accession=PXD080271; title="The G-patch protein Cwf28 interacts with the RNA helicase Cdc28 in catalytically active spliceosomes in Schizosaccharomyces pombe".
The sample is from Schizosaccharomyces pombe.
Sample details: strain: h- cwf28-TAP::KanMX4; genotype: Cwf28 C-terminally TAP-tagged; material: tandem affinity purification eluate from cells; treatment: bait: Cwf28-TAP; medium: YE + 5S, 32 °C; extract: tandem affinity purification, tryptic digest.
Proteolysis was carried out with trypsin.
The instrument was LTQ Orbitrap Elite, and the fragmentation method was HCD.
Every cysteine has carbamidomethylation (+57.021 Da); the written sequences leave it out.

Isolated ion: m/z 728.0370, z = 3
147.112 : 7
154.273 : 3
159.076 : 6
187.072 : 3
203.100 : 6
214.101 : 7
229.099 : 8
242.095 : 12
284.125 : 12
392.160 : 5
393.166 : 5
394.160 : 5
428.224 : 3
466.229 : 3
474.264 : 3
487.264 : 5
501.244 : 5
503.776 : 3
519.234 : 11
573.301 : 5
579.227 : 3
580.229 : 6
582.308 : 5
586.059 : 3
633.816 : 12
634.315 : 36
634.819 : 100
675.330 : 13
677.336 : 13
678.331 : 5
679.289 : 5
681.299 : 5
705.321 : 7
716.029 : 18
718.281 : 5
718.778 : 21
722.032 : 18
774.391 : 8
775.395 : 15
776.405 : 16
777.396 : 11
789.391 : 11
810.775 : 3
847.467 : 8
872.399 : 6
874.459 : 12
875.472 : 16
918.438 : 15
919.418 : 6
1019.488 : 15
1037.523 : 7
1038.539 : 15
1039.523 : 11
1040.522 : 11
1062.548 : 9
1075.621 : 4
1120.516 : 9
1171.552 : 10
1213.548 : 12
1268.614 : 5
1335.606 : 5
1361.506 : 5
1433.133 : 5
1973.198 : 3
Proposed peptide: IANLHNALSGATTEDLDEAVK (85%)
Chemical formula: C92H152N26O35; Theoretical neutral mass: 2181.0913 Da; Explained intensity: 18%; Bond coverage: 6 of 20; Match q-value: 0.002; Protein's organism: Schizosaccharomyces pombe; Termini: one end was not made by the enzyme
Fragment ions: prec-H2O 3+ = 722.032, y(9) = 1019.488, y(8) = 918.438, y(7) = 789.391, b(11) = 1062.548, y(10) = 1120.516, b(8) = 847.467, y(1) = 147.112, b(12)-H2O 2+ = 573.301, y(13) = 1335.606, b(12) 2+ = 582.308, b(10)-H2O 2+ = 487.264, y(9)-H2O 2+ = 501.244